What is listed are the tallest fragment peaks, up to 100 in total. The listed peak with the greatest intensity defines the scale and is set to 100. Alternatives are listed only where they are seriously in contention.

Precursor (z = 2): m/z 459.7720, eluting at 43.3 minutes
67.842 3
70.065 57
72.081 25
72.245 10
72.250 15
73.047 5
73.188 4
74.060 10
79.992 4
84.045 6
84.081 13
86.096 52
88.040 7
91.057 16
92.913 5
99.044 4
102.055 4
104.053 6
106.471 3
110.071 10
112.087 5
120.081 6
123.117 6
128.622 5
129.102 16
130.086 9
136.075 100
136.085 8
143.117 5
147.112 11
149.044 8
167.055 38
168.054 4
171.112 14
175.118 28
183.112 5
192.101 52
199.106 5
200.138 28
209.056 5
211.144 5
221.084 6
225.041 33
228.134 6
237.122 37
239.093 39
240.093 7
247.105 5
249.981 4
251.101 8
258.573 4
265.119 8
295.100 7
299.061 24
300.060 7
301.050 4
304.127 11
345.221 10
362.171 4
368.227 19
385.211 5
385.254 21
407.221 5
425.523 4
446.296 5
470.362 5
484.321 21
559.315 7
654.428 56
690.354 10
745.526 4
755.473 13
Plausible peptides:
1) YTGLVPLR: 99%
Chemical formula: C43H71N11O11 | Intensity explained: 48% | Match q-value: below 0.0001 | Taxon: Nitrospira moscoviensis | Measured neutral mass: 917.529 Da | Stretches of unproven order: G3-L4, P6-L7
Identified fragments: 70.065 is Imm-P, 72.081 is Imm-V, 74.060 is Imm-T, 86.096 is Imm-L/I, 112.087 is Imm-R-NH3, 136.075 is Imm-Y, 143.117 is int(GL-CO), 171.112 is int(GL), 175.118 is y1, 211.144 is int(PL), 237.122 is a2, 247.105 is b2-H2O, 265.119 is b2, 304.127 is b3-H2O, 368.227 is y3-NH3, 385.254 is y3, 484.321 is y4, 654.428 is y6, 755.473 is y7

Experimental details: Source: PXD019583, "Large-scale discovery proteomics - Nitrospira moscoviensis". Organism(s): Nitrospira moscoviensis. Sample conditions: run type: fraction series; strain: M-1; genome: NZ_CP011801.1; material: cells; medium: NOB mineral salts medium with nitrite; setting: membrane bioreactor, steady state; extract: soluble protein fraction, high pH reversed-phase fractionated; fraction: high pH fraction 8. The digesting enzyme was trypsin. Mass spectrometer used: Q Exactive.